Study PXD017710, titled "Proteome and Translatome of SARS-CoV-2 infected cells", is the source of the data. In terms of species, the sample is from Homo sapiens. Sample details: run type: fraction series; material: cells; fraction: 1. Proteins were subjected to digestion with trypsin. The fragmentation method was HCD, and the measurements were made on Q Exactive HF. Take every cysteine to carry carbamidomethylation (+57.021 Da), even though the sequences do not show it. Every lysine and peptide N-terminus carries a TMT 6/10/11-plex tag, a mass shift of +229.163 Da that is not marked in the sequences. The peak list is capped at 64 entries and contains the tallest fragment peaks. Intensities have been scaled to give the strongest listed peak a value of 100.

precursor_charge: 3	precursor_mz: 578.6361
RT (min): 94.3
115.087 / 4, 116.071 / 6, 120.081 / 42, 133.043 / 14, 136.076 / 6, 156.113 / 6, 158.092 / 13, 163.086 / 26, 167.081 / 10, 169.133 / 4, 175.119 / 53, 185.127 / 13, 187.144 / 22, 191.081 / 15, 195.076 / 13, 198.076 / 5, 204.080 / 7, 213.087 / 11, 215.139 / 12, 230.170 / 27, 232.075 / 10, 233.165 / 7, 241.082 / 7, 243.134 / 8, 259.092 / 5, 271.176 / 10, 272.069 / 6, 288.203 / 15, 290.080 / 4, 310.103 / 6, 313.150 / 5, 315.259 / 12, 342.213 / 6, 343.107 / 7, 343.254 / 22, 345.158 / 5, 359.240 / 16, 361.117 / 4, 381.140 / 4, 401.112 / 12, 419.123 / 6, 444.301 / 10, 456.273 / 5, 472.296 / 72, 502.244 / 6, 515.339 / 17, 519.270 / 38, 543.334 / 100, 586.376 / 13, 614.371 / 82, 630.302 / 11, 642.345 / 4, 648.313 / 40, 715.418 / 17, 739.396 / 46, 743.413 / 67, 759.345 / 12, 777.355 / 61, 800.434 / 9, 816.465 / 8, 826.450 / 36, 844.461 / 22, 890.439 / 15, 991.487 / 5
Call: LEAAETLEECALR
Certainty: firm, 99%
PTMs: only the fixed ones
Chemical formula: C70[13C]4H125N18[15N]O26S
Theoretical neutral mass: 1732.8868 Da
Error: -0.2 ppm
Explained intensity: 80%
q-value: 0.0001
Protein's organism: Homo sapiens
Neutral mass: 1732.886 Da
Fragment matches: 133.043 imm C(cam), 158.092 y1-NH3, 175.119 y1, 185.127 int(AL), 187.144 int(TL-CO), 204.080 int(CA-CO), 215.139 int(TL), 230.170 cleaved tag, 232.075 int(CA), 241.082 int(EE-H2O), 243.134 int(LE), 259.092 int(EE), 271.176 y2-NH3, 272.069 int(EC-H2O), 288.203 y2, 290.080 int(EC), 315.259 a1, 342.213 y3-NH3, 343.107 int(ECA-H2O), 343.254 b1, 345.158 int(CAL), 359.240 y3, 361.117 int(ECA), 401.112 int(EEC-H2O), 419.123 int(EEC), 444.301 a2, 472.296 b2, 502.244 y4-NH3, 515.339 a3, 519.270 y4, 543.334 b3, 586.376 a4, 614.371 b4, 630.302 y5-H2O, 648.313 y5, 715.418 a5, 743.413 b5, 759.345 y6-H2O, 777.355 y6, 816.465 a6, 826.450 b6-H2O, 844.461 b6, 890.439 y7, 991.487 y8